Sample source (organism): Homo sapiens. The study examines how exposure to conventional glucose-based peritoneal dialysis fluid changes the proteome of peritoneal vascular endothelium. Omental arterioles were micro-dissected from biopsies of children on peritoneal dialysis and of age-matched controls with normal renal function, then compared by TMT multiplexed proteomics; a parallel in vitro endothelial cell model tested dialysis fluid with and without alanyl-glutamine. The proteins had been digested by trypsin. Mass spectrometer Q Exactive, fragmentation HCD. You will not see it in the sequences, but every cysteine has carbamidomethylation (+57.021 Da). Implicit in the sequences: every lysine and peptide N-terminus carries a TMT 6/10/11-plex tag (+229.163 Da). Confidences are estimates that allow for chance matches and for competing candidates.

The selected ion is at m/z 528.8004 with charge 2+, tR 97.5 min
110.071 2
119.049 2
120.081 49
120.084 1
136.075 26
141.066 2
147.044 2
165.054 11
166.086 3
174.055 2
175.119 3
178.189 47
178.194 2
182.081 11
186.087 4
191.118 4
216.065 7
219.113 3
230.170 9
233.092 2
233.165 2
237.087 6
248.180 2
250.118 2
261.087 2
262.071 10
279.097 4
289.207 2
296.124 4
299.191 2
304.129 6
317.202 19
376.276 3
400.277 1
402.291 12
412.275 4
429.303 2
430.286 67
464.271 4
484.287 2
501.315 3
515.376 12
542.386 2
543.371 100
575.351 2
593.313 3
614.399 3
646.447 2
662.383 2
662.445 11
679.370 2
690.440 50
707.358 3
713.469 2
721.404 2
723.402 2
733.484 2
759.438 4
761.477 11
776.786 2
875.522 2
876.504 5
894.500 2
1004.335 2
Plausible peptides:
  SIIFANY 98%
PTMs: only the fixed ones | Molecular formula: C48[13C]4H78N9[15N]O13 | Monoisotopic mass: 1055.5854 Da | Precursor mass error: +0.8 ppm | Bond coverage: 6 of 6 | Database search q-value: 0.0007 | Observed mass: 1055.586 Da | Specificity: one end was not made by the enzyme | Stretches of unproven order: none
Marked peaks: 182.08 y1, 296.12 y2, 317.20 b1, 430.29 b2, 543.37 b3, 690.44 b4, 761.48 b5, 875.52 b6, 279.10 y2-NH3, 412.28 b2-H2O, 289.21 a1, 402.29 a2, 515.38 a3, 662.45 a4, 733.48 a5, 186.09 internal AN, 191.12 internal FA-CO, 219.11 internal FA, 120.08 F immonium, 136.08 Y immonium, 230.17 whole tag